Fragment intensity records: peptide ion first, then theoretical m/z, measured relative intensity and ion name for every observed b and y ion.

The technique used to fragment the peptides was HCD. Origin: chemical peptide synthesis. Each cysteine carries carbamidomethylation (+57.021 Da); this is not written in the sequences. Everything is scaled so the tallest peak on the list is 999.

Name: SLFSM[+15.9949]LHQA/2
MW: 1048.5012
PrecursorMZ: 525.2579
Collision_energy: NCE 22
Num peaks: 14
201.123 519 b2
218.114 20 y2
348.192 120 b3
355.172 70 y3
425.200 759 y7^2
435.224 20 b4
468.257 90 y4
480.734 30 b8^2
481.742 50 y8^2
582.259 20 b5
615.292 80 y5
695.343 20 b6
702.324 470 y6
849.392 999 y7

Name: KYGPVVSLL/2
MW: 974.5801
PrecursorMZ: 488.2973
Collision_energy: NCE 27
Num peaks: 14
132.102 879 y1
245.186 320 y2
273.158 10 b5^2
292.166 40 b2
322.692 30 b6^2
332.218 80 y3
349.187 40 b3
366.208 140 b7^2
431.286 40 y4
446.240 30 b4
545.308 350 b5
644.377 589 b6
731.409 999 b7
844.493 879 b8

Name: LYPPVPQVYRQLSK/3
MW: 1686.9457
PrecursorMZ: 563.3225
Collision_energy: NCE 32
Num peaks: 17
147.113 50 y1
234.145 50 y2
277.155 100 b2
347.229 10 y3
511.293 20 y8^2
559.819 719 y9^2
609.354 90 y10^2
631.389 10 y5
657.880 390 y11^2
706.406 999 y12^2
794.452 40 y6
893.520 30 y7
894.508 20 b8
1021.579 10 y8
1118.632 250 y9
1217.700 20 y10
1314.753 20 y11

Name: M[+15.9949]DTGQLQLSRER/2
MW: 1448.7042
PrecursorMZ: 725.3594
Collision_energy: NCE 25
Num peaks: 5
175.119 70 y1
263.070 20 b2
543.804 10 y9^2
594.328 999 y10^2
1275.600 40 b11